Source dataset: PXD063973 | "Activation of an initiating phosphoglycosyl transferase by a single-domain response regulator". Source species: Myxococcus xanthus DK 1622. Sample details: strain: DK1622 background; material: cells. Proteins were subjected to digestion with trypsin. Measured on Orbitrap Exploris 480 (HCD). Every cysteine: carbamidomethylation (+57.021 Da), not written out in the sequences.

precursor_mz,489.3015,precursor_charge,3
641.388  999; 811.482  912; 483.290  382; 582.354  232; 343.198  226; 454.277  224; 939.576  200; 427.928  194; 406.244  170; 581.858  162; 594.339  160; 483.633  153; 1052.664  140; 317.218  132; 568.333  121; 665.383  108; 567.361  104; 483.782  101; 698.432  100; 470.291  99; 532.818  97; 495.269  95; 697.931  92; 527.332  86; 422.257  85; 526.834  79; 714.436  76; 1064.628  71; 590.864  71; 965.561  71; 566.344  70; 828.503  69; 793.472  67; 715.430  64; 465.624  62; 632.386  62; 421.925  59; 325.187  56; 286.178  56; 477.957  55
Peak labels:
  317.218 y(3) +VAK
  454.277 y(4) +H
  567.361 y(5) +I
  714.436 y(6) +F
  811.482 y(7) +P
  406.244 y(7)^2+
  939.576 y(8) +K
  470.291 y(8)^2+
  1052.664 y(9) +L
  526.834 y(9)^2+
  590.864 y(10)^2+ +Q
  641.388 y(11)^2+ +T
  427.928 y(11)^3+
  697.931 y(12)^2+ +L
  465.624 y(12)^3+
  286.178 b(3) +ALT
  582.354 y(10)-NH3^2+
  632.386 y(11)-H2O^2+
  325.187 int LTQ-H2O
  343.198 int LTQ
  495.269 int PFIH
  594.339 int PFIHV
  527.332 y(9)^2+ isotope
  698.432 y(12)^2+ isotope
First choice: ALTQLKPFIHVAK
Match confidence: almost certain
Formula: C70H116N18O16
Intensity explained: 73%
Cleavages seen: 10 of 12
Source protein: Acetyltransferase, GNAT family (MXAN_6704, Q1CXQ2)
Species: Myxococcus xanthus